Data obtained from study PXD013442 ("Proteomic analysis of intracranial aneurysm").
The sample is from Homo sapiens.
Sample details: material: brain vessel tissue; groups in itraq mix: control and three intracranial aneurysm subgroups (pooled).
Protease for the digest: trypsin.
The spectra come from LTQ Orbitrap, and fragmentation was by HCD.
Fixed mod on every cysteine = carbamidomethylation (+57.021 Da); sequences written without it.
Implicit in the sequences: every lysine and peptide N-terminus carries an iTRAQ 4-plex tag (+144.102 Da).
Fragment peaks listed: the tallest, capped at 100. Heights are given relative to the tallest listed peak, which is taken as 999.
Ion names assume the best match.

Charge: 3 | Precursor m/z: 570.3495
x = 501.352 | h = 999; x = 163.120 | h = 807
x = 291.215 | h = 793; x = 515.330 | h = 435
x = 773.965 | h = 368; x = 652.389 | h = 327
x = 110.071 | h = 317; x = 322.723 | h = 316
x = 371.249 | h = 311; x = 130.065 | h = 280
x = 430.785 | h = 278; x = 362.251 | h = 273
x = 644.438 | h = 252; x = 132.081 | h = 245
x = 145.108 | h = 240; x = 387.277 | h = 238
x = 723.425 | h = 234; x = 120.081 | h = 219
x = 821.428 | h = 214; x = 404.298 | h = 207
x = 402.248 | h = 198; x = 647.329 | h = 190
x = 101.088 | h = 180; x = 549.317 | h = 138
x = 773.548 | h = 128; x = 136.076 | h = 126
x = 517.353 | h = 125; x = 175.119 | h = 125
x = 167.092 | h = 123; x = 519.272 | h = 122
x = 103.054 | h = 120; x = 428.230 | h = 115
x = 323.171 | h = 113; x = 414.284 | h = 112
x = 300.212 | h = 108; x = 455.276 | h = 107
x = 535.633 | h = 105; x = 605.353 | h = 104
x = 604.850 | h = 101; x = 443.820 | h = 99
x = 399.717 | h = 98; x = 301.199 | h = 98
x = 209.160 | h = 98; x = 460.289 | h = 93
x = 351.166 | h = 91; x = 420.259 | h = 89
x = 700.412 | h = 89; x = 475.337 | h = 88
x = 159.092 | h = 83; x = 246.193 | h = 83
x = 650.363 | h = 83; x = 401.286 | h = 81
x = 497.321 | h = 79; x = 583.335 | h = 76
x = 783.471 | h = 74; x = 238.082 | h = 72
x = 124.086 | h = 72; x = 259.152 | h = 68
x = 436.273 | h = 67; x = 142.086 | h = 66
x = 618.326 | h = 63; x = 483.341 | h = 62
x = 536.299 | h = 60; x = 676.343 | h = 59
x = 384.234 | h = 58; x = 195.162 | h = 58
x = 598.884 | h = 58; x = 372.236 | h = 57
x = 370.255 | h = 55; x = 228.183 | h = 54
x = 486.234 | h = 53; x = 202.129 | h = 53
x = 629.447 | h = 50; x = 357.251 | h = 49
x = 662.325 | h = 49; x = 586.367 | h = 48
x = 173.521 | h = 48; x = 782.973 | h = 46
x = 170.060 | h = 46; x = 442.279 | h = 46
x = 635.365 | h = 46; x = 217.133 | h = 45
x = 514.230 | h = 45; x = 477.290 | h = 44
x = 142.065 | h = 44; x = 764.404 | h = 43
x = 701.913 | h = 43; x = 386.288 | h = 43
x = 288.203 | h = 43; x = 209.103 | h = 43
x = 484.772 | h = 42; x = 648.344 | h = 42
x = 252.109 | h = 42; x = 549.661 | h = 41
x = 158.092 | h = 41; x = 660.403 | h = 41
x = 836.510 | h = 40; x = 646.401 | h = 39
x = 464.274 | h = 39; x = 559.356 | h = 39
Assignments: 120.08 imm F, 136.08 imm Y, 145.11 whole tag, 291.22 y1, 386.29 y2-H2O, 387.28 y4 2+, 404.30 y2, 443.82 y5 2+, 483.34 y3-H2O, 501.35 y3, 517.35 y6 2+, 598.88 y7 2+, 604.85 b8 2+, 605.35 b8 2+ 13C, 648.34 a5, 676.34 b5, 773.55 y4
Candidates:
1) Q(-17.03)SGLYFIKPLK: 0.70
2) something unlisted: 0.30
Observed mass: 1708.027 Da